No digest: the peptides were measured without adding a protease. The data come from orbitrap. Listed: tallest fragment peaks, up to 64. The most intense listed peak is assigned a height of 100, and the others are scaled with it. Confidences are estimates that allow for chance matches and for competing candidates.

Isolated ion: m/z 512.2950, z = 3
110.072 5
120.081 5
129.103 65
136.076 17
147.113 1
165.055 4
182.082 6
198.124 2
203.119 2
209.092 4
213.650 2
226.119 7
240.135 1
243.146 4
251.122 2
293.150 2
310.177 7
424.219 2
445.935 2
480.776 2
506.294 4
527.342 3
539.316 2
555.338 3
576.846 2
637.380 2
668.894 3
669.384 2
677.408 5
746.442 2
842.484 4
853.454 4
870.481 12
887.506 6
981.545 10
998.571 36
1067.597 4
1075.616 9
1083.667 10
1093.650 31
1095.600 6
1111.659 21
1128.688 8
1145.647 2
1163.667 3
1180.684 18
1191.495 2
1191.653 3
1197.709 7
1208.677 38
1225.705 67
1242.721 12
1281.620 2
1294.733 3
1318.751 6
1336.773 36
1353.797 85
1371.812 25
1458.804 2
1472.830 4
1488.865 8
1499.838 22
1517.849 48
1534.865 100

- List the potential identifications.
  RLREVSEKLNKY
Certainty: secure

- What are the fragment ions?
  136.076 (imm Y), 182.082 (y1), 213.650 (b3 2+), 243.146 (NK internal), 293.150 (y2-NH3), 310.177 (y2), 424.219 (y3), 506.294 (precursor-H2O 3+), 527.342 (a4), 555.338 (b4), 637.380 (b5-NH3), 668.894 (b11-NH3 2+), 677.408 (b11 2+), 842.484 (a7), 853.454 (b7-NH3), 870.481 (b7), 981.545 (b8-NH3), 998.571 (b8), 1083.667 (a9), 1093.650 (b9-H2O), 1111.659 (b9), 1197.709 (a10), 1208.677 (b10-NH3), 1225.705 (b10), 1336.773 (b11-NH3), 1353.797 (b11), 1534.865 (precursor)

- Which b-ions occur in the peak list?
  b3, b4, b7, b8, b9, b10 and b11.

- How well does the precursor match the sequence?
  m/z calculated: 512.2949. Resulting error: +0.3 ppm.

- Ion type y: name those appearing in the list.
  y1, y2 and y3.